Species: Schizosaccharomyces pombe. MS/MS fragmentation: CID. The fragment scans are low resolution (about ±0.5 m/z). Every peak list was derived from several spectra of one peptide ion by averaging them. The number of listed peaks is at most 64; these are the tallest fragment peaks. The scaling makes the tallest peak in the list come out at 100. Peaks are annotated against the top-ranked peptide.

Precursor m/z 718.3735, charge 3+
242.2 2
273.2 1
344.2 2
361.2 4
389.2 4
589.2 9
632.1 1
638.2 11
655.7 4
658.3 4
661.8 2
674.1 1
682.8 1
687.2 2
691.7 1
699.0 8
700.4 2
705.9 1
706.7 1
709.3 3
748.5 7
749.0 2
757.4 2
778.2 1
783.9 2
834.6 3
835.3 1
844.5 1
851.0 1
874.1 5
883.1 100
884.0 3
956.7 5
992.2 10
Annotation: 389.2 (b4+), 589.2 (y17+++), 638.2 (y18+++), 658.3 (b7+), 699.0 (y13++), 834.6 (y16++), 874.1 (y17-H2O++), 883.1 (y17++), 956.7 (y18++), 992.2 (y19++)
Top hit: GIAFPTAVSPNDM[Oxidation]AAHLSPLK
Probability correct: 90%
Elemental formula: C96H153N25O29S
Taxon: Schizosaccharomyces pombe